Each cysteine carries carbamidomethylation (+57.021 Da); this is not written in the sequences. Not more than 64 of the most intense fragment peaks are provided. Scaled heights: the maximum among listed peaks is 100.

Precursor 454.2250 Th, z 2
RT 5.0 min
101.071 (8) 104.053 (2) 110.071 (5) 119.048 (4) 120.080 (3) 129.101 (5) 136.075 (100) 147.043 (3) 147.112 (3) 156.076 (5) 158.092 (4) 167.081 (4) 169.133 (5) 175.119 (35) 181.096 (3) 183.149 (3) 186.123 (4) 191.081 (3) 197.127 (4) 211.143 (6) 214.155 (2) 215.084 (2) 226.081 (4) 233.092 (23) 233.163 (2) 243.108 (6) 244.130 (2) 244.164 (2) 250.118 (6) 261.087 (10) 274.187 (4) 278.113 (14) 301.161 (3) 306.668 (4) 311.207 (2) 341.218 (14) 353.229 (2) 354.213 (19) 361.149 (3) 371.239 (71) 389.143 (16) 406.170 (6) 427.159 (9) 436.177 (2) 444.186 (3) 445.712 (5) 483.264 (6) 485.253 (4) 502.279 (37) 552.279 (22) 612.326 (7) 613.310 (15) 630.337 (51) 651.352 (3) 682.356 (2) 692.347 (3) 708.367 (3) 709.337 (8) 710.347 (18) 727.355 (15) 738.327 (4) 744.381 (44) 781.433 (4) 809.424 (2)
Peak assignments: y1 = 175.119, y2 = 274.187, y3 = 371.239, y4 = 502.279, y5 = 630.337, y6 = 744.381, b2 = 278.113, b3 = 406.170, y1-NH3 = 158.092, y3-H2O = 353.229, y3-NH3 = 354.213, y4-NH3 = 485.253, y5-NH3 = 613.310, y6-NH3 = 727.355, b2-NH3 = 261.087, b3-NH3 = 389.143, a2 = 250.118, p-NH3 2+ = 445.712, int PV-CO = 169.133, int PV = 197.127, int NQ = 243.108, immonium Q = 101.071, immonium M = 104.053, immonium Y = 136.075
Leading candidate: YNQMPVR, firm
Elemental formula: C39H62N12O11S
Mass error: -3.0 ppm
Share of listed intensity explained: 70%
Cleavages seen: 6 of 6
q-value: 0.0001
Residues whose order the peaks leave open: none

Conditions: Enzymatic digestion was performed using trypsin. What were the spectra measured on? Orbitrap Fusion Lumos.